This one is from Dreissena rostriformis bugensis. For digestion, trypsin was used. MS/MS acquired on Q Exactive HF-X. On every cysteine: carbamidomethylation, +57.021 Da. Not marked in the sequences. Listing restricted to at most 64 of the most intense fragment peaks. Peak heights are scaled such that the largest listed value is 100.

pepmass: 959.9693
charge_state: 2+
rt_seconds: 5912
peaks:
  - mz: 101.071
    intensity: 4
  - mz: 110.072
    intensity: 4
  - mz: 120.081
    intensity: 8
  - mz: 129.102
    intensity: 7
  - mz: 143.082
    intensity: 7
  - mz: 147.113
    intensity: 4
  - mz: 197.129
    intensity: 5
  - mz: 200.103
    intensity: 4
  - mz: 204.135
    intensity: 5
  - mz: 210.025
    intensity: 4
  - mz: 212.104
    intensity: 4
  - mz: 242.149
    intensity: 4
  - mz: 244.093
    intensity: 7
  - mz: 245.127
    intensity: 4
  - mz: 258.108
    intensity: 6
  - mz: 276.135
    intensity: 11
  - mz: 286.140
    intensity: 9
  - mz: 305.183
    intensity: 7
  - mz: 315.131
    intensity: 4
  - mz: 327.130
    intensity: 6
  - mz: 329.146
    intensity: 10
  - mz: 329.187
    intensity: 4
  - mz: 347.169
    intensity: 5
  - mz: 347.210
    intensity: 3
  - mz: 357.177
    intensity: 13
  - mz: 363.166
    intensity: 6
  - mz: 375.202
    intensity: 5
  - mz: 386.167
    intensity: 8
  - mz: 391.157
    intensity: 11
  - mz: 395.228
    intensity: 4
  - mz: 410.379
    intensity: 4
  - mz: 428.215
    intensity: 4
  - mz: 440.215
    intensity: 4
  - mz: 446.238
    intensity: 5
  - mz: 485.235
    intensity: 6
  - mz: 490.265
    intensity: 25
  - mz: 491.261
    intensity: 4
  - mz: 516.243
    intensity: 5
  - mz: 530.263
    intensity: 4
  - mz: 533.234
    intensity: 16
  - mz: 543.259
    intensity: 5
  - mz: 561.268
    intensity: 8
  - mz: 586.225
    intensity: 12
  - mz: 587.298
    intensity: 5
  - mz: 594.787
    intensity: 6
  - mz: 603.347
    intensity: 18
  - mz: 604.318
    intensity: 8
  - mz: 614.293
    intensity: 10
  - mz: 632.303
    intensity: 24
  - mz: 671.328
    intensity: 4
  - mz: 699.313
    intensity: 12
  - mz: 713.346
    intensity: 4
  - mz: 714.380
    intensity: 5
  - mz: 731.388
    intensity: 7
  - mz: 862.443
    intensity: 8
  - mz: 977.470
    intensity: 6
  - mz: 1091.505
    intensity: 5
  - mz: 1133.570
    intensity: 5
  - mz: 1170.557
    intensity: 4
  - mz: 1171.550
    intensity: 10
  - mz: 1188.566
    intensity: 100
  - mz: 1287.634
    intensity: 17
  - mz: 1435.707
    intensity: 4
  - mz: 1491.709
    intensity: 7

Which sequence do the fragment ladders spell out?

The precursor at m/z 959.9693, charge 2+, has a neutral mass of 1917.924 Da.

y ladder, starting at 19.018 for water plus a proton, read from the C-terminus:
y1 147.113: +128.095 = K
y2 204.135: +57.022 = G
y3 305.183: +101.048 = T
y5 490.265: +185.082 = a gap that fits A + N, or G + Q (order open)
y6 603.347: +113.082 = L/I
y8 862.443: +259.096 = a gap that fits C(+57.02) + V, or M + Q (order open)
y9 977.470: +115.027 = D
y10 1091.505: +114.035 = N
y11 1188.566: +97.061 = P
y12 1287.634: +99.068 = V
Last y -> MH+ (whole peptide): 631.30 = a gap, not read here

b series, N-terminal residue first, counted from a proton (1.007):
b2 143.082: +142.075 = maybe A + A
b3 242.149: +99.067 = V
b4 357.177: +115.028 = D
b5 428.215: +71.038 = A
b6 485.235: +57.020 = G
b7 632.303: +147.068 = F

From these steps alone: [gap 142.075]VDAGFVPND[gap 259.096]L[gap 185.082]TGK. Mass does not tell L from I, so L stands for either.

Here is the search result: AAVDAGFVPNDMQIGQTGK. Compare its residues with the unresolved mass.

142.075: AA, 142.074 by calculation
259.096: MQ, 259.099 by calculation
185.082: GQ, 185.080 by calculation
Whole peptide: calculated 1917.925 Da, measured 1917.924.

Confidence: 99%
Labelled peaks:
mz,ion
101.07,imm(Q)
120.08,imm(F)
129.10,y_1-H2O
143.08,b_2
147.11,y_1
197.13,int. VP
204.14,y_2
212.10,int. PN
242.15,b_3
244.09,int. DAG
276.14,int. AGF
286.14,int. AVD
305.18,y_3
327.13,int. PND
357.18,b_4
375.20,int. AGFV
428.22,b_5
485.24,b_6
490.27,y_5
586.23,int. PNDMQ
594.79,y_11++
603.35,y_6
614.29,b_7-H2O
632.30,b_7
699.31,int. PNDMQI
714.38,y_7-NH3
862.44,y_8
977.47,y_9
1091.51,y_10
1170.56,y_11-H2O
1171.55,y_11-NH3
1188.57,y_11
1287.63,y_12